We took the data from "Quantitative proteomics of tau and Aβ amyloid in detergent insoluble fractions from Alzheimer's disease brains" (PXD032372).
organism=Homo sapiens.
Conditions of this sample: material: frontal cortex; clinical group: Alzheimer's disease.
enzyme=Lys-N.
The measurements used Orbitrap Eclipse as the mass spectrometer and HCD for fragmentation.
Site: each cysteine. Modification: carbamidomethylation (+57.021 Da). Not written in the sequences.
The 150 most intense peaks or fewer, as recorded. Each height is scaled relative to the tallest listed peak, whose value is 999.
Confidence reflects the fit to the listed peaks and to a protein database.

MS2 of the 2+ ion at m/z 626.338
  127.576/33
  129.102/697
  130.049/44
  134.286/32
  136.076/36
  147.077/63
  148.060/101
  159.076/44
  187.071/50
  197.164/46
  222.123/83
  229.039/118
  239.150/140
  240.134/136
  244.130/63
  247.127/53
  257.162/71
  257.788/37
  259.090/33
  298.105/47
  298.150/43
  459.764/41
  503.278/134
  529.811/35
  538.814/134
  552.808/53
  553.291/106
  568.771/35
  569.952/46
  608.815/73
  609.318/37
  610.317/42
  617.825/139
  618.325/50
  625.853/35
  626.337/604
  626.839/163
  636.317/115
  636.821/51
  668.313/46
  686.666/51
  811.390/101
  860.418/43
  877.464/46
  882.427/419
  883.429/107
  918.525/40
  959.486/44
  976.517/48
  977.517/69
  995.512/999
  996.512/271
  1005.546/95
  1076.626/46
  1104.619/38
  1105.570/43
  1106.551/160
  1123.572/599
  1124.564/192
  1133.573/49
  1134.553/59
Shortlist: {"KQLASRYASVE": "almost certain, 99%"}
Formula: C54H90N16O18; Bond coverage: 7 of 10; Species: Homo sapiens; Neutral mass: 1250.661 Da
Ions assigned:
130.049 → y1-H2O+
136.076 → Imm-Y
148.060 → y1+
159.076 → int. AS
239.150 → b2-H2O+
240.134 → b2-NH3+
247.127 → y2+
257.162 → b2+
459.764 → b8++
503.278 → b9++
552.808 → b10++
553.291 → y10-H2O++
617.825 → prec-NH3++
618.325 → prec-NH3++ iso1
626.337 → prec++
626.839 → prec++ iso1
811.390 → y7+
882.427 → y8+
883.429 → y8+ iso1
918.525 → b8+
977.517 → y9-H2O+
995.512 → y9+
996.512 → y9+ iso1
1005.546 → b9+
1076.626 → a10+
1104.619 → b10+
1105.570 → y10-H2O+
1106.551 → y10-NH3+
1123.572 → y10+